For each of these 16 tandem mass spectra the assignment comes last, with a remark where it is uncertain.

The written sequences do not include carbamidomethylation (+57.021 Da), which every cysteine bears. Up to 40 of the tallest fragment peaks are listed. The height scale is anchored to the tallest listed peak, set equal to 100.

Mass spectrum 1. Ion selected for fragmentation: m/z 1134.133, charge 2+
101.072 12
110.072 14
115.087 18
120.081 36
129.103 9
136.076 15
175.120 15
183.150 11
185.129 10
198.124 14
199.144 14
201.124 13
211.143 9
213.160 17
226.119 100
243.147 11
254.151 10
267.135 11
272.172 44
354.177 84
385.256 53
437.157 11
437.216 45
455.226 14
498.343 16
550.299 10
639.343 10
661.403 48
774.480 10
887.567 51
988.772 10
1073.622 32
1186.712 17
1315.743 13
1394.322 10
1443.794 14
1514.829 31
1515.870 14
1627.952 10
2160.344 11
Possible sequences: {"AIPQQTLAQELADLIYILPR via the M+1 peak": "70%", "AIPQQ(+0.98)TLAQELADLIYILPR": "10%", "AIPQ(+0.98)QTLAQELADLIYILPR": "5%"}
Assignments for the first candidate: internal PQ at 226.119, internal PQQ at 354.177, y(3) at 385.256, y(7) at 887.567, y(5) at 661.403, y(2) at 272.172, y(9) at 1073.622, y(13) at 1514.829, y(10) at 1186.712, y(4) at 498.343, y(1) at 175.120, imm. Y at 136.076, internal PQ-28 at 198.124, y(12) at 1443.794, internal PQQT at 455.226, y(11) at 1315.743, imm. Q at 101.072, internal IP-28 at 183.150, b(2) at 185.129, y(14) at 1627.952, y(6) at 774.480, b(6) at 639.343, internal IP at 211.143

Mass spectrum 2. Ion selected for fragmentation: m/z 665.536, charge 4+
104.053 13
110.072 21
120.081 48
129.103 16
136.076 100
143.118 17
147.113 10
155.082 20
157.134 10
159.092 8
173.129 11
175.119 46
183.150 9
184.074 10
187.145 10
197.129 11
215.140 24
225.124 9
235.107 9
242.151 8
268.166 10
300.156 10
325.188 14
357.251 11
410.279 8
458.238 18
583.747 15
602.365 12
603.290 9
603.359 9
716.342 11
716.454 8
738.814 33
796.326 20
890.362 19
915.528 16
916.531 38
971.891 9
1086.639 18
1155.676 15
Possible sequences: {"YDPGIGIYGMDFYCCMTRPGER via the M+1 peak": "90%"}
Mods: only the fixed ones
Explained intensity: 51%
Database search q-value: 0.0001
Assignments: imm. Y at 136.076, imm. F at 120.081, y(1) at 175.119, y(11)^2 at 738.814, y(12)^2 at 796.326, internal PG at 155.082, y(14)^2 at 890.362, y(4) at 458.238, y(9)^2 at 583.747, internal PGIG at 325.188, imm. M at 104.053, internal PGI at 268.166, y(15)^2 at 971.891

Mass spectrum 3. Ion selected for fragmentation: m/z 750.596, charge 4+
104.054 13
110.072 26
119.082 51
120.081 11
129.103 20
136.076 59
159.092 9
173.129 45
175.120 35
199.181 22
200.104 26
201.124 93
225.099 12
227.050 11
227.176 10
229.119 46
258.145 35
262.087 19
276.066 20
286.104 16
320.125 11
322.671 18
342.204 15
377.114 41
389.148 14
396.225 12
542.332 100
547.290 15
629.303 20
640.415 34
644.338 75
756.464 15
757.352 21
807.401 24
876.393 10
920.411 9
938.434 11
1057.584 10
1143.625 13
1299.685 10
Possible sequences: {"TCDLLLDSIESHYTDLNNHQYYQR via the M+1 peak": "70%", "TCDLLLDSIESHYTDLN(+0.98)NHQYYQR": "10%", "TCDLLLDSIESHYTDLNN(+0.98)HQYYQR": "5%"}
Assignments for the first candidate: imm. Y at 136.076, b(3) at 377.114, y(1) at 175.120, imm. H at 110.072, y(5) at 757.352, y(4) at 629.303, b(2) at 262.087, internal DLL at 342.204, internal CDL at 389.148, y(13)^2 at 876.393

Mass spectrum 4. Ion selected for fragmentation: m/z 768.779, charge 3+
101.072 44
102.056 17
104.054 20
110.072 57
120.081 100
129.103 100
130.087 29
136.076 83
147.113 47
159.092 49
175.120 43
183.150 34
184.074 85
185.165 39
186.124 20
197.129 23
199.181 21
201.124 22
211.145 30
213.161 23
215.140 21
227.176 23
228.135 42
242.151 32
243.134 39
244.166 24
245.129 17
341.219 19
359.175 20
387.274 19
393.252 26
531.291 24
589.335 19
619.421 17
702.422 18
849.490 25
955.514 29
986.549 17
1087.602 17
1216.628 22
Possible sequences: {"KLNELLDELQFNQVIIFVK via the M+1 peak": "35%", "other": "65%"}
Assignments: imm. F at 120.081, y(1)-18 at 129.103, y(1) at 147.113, imm. Q at 101.072, y(1)-17 at 130.087, b(8) at 955.514, y(3) at 393.252, y(3)^2 at 197.129, imm. E at 102.056, y(5) at 619.421

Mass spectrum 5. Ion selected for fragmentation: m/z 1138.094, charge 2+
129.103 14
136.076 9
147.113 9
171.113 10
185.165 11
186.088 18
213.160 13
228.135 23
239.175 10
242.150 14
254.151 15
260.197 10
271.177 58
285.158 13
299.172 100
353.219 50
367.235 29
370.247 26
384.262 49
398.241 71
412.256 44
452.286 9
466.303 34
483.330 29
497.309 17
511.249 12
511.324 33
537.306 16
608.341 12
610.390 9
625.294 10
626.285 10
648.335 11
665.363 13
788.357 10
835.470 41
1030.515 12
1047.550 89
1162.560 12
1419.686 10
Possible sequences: {"LGGALVVNMGTVDPDGLQNYLK via the M+1 peak": "90%", "LGGALVVN(+0.98)MGTVDPDGLQNYLK": "5%"}
Mods: none
Explained intensity: 67%
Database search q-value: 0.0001
Assignments for the first candidate: b(4) at 299.172, y(9) at 1047.550, a(4) at 271.177, a(5) at 384.262, b(5) at 412.256, y(7) at 835.470, b(6) at 511.324, a(6) at 483.330, b(3) at 228.135, internal GGA at 186.088, y(4) at 537.306, y(1)-18 at 129.103, internal LQ at 242.150, internal LV at 213.160, y(5) at 665.363, y(9)-17 at 1030.515, internal PDGLQ at 511.249, y(5)-17 at 648.335, internal LV-28 at 185.165, y(2) at 260.197, internal PDGLQN at 625.294, b(2) at 171.113, y(1) at 147.113, imm. Y at 136.076, b(7) at 610.390

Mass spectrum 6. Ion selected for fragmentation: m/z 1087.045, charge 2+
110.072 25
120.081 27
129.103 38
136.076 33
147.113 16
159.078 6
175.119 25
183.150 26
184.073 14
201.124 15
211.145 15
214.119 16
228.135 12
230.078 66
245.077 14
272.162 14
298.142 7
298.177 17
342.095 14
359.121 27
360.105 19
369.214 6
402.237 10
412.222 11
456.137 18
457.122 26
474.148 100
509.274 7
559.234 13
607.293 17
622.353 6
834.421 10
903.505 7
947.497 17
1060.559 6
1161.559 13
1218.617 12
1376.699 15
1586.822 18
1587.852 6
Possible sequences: {"NDEDIPISAGTILNITTDE(+14.02)K": "40%", "other": "60%"}
Assignments: b(4) at 474.148, b(2) at 230.078, y(1)-18 at 129.103, b(3) at 359.121, b(4)-17 at 457.122, internal IP-28 at 183.150, internal DED at 360.105, b(4)-18 at 456.137, internal PIS at 298.177, y(8) at 947.497, y(5) at 607.293, y(1) at 147.113, internal IP at 211.145, internal IS at 201.124, internal DE at 245.077, y(2)-18 at 272.162, b(3)-17 at 342.095, internal LN at 228.135, y(7) at 834.421, internal SA at 159.078, internal PISA at 369.214

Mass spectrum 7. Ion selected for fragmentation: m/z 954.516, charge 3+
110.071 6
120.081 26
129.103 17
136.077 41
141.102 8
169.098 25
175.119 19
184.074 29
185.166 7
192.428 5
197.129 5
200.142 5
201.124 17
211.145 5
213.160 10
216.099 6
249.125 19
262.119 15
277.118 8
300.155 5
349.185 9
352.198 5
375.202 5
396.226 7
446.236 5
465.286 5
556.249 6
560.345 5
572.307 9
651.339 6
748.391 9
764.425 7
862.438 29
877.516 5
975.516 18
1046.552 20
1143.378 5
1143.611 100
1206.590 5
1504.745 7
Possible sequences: {"EFYSTLITHILADIVPALNSQALSSR via the M+2 peak": "90%"}
Mods: none
Explained intensity: 76%
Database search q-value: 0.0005
Assignments: y(11) at 1143.611, imm. Y at 136.077, y(8) at 862.438, imm. F at 120.081, internal PA at 169.098, y(10) at 1046.552, y(1) at 175.119, a(2) at 249.125, y(9) at 975.516, internal LS at 201.124, internal IV at 213.160, y(11)^2 at 572.307, y(7) at 748.391, y(3) at 349.185, internal PA-28 at 141.102, b(2) at 277.118, b(13) at 1504.745, internal IV-28 at 185.166, internal PALN at 396.226, imm. H at 110.071, internal SQ at 216.099, internal ITH at 352.198, internal LAD at 300.155, internal VP at 197.129

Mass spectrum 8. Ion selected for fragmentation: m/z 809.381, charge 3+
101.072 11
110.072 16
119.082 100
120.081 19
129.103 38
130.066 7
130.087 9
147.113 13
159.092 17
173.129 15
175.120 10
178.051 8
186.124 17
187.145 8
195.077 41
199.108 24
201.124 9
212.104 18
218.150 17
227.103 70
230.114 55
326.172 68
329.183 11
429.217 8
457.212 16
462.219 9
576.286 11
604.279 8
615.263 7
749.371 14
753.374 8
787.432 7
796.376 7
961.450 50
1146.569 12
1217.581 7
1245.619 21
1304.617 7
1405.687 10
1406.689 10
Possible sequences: {"TQPEVMFWTSAGKPDSSLDEAK via the M+2 peak": "99%"}
Mods: none
Explained intensity: 54%
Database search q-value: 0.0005
Assignments: internal PEV at 326.172, b(2) at 230.114, y(9) at 961.450, y(1)-18 at 129.103, imm. F at 120.081, b(2)-18 at 212.104, y(2) at 218.150, imm. W at 159.092, internal PEVM at 457.212, y(7) at 749.371, y(1) at 147.113, y(11) at 1146.569, imm. Q at 101.072, y(3)-18 at 329.183, y(14) isotope at 1406.689, y(14) at 1405.687, y(1)-17 at 130.087, y(2)-17 at 201.124, y(4) at 462.219, internal PEVMF at 604.279, y(12) at 1217.581, internal PDSSLD at 615.263, y(13) at 1304.617, y(15)^2 at 796.376

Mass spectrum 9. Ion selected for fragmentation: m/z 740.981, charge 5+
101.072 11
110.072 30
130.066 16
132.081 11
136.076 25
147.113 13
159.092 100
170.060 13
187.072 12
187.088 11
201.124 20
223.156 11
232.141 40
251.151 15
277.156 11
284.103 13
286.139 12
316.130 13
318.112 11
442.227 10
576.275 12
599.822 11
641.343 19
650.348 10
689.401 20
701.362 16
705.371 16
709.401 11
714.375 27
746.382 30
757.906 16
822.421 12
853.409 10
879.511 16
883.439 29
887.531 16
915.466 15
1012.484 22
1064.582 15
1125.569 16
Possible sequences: {"GEVVHIHLGQAGTQLGNSAWELYLLEHGLTQDGR via the M+2 peak": "85%", "GEVVHIHLGQAGTQLGN(+0.98)SAWELYLLEHGLTQDGR via the M+1 peak": "5%"}
Mods: none
Explained intensity: 73%
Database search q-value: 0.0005
Assignments for the first candidate: imm. W at 159.092, y(2) at 232.141, y(7) at 746.382, imm. H at 110.072, y(8) at 883.439, b(14)^2 at 714.375, imm. Y at 136.076, y(9) at 1012.484, b(13)-18^2 at 641.343, y(10) at 1125.569, y(13)^2 at 757.906, y(12)^2 at 701.362, b(14)-18^2 at 705.371, y(15)^2 at 915.466, internal HI at 251.151, internal WE at 316.130, y(14)^2 at 822.421, b(3) at 286.139, y(5) at 576.275, b(2) at 187.072, internal LY at 277.156, imm. Q at 101.072, b(12)^2 at 599.822, internal HI-28 at 223.156, b(13)^2 at 650.348, y(8)^2 at 442.227

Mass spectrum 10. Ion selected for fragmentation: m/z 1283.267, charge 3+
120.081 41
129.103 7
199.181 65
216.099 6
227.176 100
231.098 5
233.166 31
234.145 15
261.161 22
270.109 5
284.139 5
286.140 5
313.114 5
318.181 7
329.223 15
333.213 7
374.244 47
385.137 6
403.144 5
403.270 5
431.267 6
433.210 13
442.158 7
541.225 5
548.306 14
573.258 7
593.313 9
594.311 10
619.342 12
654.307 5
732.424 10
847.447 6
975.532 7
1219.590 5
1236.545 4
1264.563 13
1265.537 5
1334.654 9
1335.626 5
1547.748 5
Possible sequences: {"IIFLGDGTEVLTDADDTEMFDNVDEDKDLASQVSK via the M+2 peak": "90%"}
Mods: none
Explained intensity: 80%
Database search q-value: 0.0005
Assignments: b(2) at 227.176, a(2) at 199.181, b(3) at 374.244, imm. F at 120.081, internal IF-28 at 233.166, internal IF at 261.161, y(2) at 234.145, y(5) at 548.306, internal FLGD at 433.210, y(6) at 619.342, y(7) at 732.424, y(12) at 1334.654, y(1)-18 at 129.103, y(3) at 333.213, internal FLG at 318.181, y(9) at 975.532, internal SQ at 216.099, y(8) at 847.447, internal IFLG at 431.267, internal TE at 231.098, internal LGD at 286.140, internal DGTE at 403.144, y(14) at 1547.748, y(22)^2 at 1236.545

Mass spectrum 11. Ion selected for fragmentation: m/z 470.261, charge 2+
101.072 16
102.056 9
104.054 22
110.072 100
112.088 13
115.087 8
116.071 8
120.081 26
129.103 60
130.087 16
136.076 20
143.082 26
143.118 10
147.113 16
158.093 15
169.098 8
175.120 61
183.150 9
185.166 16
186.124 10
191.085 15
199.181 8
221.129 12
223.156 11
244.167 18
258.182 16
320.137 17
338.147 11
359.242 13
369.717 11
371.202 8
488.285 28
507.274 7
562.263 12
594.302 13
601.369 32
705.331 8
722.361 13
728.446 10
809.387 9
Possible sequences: {"EAHIEALR via the M+1 peak": "99%"}
Mods: none
Explained intensity: 44%
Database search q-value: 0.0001
Assignments: imm. H at 110.072, y(1) at 175.120, y(5) at 601.369, y(4) at 488.285, b(3)-18 at 320.137, y(1)-17 at 158.093, imm. R-17 at 112.088, y(3) at 359.242, b(5)-18 at 562.263, b(3) at 338.147, y(6)^2 at 369.717, a(1) at 102.056

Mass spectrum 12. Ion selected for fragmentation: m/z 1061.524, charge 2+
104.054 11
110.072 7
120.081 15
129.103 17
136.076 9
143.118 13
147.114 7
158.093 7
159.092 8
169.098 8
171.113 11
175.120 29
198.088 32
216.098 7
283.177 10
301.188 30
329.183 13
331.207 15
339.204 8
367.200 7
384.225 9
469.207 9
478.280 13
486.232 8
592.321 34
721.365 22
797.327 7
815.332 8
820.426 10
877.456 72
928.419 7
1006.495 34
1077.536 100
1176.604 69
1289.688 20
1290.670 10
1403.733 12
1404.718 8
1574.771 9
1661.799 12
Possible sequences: {"GTGLMSGNNLVAEGVENFGVR via the M+1 peak": "99%"}
Mods: none
Explained intensity: 79%
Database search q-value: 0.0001
Assignments: y(10) at 1077.536, y(8) at 877.456, y(11) at 1176.604, y(5) at 592.321, y(9) at 1006.495, b(3)-18 at 198.088, a(4) at 301.188, y(1) at 175.120, y(6) at 721.365, y(12) at 1289.688, imm. F at 120.081, y(3) at 331.207, y(4) at 478.280, internal GL-28 at 143.118, b(4) at 329.183, y(13) at 1403.733, internal GL at 171.113, imm. M at 104.054, y(7) at 820.426, b(9)-17 at 815.332, b(3) at 216.098, y(1)-17 at 158.093, b(10)-17 at 928.419

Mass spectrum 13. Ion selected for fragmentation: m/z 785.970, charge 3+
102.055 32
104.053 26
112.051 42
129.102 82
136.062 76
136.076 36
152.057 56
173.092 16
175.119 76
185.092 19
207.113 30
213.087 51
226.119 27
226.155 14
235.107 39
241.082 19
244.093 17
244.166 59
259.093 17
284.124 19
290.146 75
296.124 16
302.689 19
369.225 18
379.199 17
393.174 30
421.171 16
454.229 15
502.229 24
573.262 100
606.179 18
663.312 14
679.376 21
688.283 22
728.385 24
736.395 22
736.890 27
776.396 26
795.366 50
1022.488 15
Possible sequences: {"ETT(+79.97)PDVGSANEEEMPDAPDDR via the M+1 peak": "60%", "ET(+79.97)TPDVGSANEEEMPDAPDDR via the M+1 peak": "25%", "other": "15%"}
Assignments for the first candidate: y(5) at 573.262, y(1) at 175.119, y(2) at 290.146, b(2)-18 at 213.087, a(1) at 102.055, y(7)^2 at 393.174, imm. M at 104.053, y(4) at 502.229, y(6) at 688.283, internal PDA at 284.124, b(5)-18 at 606.179

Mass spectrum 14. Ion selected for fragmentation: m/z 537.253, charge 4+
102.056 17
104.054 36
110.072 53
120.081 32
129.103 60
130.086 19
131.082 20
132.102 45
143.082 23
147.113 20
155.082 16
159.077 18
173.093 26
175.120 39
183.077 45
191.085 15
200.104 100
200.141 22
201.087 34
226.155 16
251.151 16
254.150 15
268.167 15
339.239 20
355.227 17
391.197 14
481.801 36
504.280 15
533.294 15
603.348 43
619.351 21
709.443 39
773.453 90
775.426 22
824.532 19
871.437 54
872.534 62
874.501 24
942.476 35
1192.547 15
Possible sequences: {"ASMNLELGHPDKAEEDFNK via the M+1 peak": "80%", "ASMN(+0.98)LELGHPDKAEEDFNK": "5%", "other": "15%"}
Assignments for the first candidate: y(1)-18 at 129.103, y(15)^2 at 871.437, imm. H at 110.072, imm. M at 104.054, imm. F at 120.081, y(1) at 147.113, y(2)^2 at 131.082, y(1)-17 at 130.086, b(2) at 159.077, imm. E at 102.056, y(10) at 1192.547, y(3)-17 at 391.197

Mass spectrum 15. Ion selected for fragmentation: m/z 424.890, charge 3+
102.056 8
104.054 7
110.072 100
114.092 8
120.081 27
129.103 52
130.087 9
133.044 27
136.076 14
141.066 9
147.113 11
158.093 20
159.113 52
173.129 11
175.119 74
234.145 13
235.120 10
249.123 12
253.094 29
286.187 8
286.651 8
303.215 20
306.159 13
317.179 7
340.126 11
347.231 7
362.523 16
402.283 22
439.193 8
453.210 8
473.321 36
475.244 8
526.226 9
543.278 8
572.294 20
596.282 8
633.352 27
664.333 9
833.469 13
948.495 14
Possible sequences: {"SVHDSLCAVKR via the M+1 peak": "99%"}
Mods: only the fixed ones
Explained intensity: 67%
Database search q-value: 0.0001
Assignments: imm. H at 110.072, y(1) at 175.119, a(2) at 159.113, y(4) at 473.321, internal HD at 253.094, imm. C(cam) at 133.044, y(5) at 633.352, y(3) at 402.283, y(1)-17 at 158.093, y(2) at 303.215, y(9)^3 at 362.523, y(8) at 948.495, b(3)-18 at 306.159, y(7) at 833.469, internal HDS at 340.126, b(5) at 526.226, y(9)^2 at 543.278, y(2)-17 at 286.187, internal HDSL at 453.210, b(4) at 439.193, y(5)^2 at 317.179

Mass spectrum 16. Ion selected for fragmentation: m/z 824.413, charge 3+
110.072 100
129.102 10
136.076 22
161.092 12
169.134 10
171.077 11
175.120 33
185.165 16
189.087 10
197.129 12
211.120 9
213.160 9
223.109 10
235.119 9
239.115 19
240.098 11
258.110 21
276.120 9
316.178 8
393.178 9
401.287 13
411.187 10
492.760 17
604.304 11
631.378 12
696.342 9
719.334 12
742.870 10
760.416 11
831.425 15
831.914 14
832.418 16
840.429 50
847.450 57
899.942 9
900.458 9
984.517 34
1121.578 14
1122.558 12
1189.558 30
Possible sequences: {"TSSYLTHPVFNTHHSETELLR via the M+2 peak": "99%"}
Mods: none
Explained intensity: 78%
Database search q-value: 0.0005
Assignments: imm. H at 110.072, y(7) at 847.450, y(14)^2 at 840.429, y(8) at 984.517, y(1) at 175.120, imm. Y at 136.076, b(3)-18 at 258.110, internal TH at 239.115, y(8)^2 at 492.760, y(14)-17^2 isotope at 832.418, y(14)-18^2 at 831.425, y(9) at 1121.578, y(14)-17^2 at 831.914, y(3) at 401.287, internal PV at 197.129, a(2) at 161.092, y(5) at 631.378, b(2)-18 at 171.077, y(6) at 760.416, b(2) at 189.087, internal PV-28 at 169.134, y(15)-18^2 at 899.942, y(15)-17^2 at 900.458, b(3) at 276.120, internal PVFNTH at 696.342, internal TH-28 at 211.120, internal HP at 235.119

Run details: organism=Neurospora crassa. The proteins were cleaved with trypsin. What were the spectra measured on? Q Exactive.